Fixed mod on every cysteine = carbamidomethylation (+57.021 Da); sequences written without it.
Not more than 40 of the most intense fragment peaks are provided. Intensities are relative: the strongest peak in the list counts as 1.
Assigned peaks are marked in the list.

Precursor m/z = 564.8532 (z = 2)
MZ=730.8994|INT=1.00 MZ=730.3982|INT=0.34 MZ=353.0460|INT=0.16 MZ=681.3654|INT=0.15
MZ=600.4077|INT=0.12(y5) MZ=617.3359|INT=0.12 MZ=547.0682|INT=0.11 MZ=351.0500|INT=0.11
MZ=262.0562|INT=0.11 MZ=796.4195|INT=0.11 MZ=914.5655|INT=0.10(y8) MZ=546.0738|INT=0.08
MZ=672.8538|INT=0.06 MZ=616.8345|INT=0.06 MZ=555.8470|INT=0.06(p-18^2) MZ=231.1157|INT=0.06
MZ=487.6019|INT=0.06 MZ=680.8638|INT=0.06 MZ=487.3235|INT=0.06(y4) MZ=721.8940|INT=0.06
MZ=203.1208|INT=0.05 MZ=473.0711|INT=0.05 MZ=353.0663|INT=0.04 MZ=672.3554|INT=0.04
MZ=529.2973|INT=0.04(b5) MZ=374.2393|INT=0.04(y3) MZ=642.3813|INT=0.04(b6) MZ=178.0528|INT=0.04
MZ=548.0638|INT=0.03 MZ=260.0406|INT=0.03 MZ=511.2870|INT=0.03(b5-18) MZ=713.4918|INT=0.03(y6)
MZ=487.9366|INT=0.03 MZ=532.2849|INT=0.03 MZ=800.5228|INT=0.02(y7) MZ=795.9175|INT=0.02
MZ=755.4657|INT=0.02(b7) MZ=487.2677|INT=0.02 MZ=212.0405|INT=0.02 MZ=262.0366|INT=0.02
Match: ITNSILIINK
Assignment confidence: 0.99
Close rivals: none in contention
Modifications: none | Calculated mass: 1127.6914 Da | Error: +0.4 ppm | Cleavages seen: 6 of 9 | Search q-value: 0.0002 | Precursor neutral mass: 1127.692 Da | Residues the ladder does not order: I1-T2, I8-K10

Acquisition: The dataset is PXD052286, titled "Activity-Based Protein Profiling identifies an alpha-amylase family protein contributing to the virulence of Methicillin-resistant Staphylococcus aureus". The sample originates from Staphylococcus aureus. Sample conditions: strain: USA300 JE2; material: cells; medium: tryptic soy agar with 100 mM MgCl2; time: 24 h growth; extract: streptavidin enrichment of probe-labelled proteins. Protein cleavage by trypsin. Fragmentation was carried out by CID, with LTQ Orbitrap as the instrument.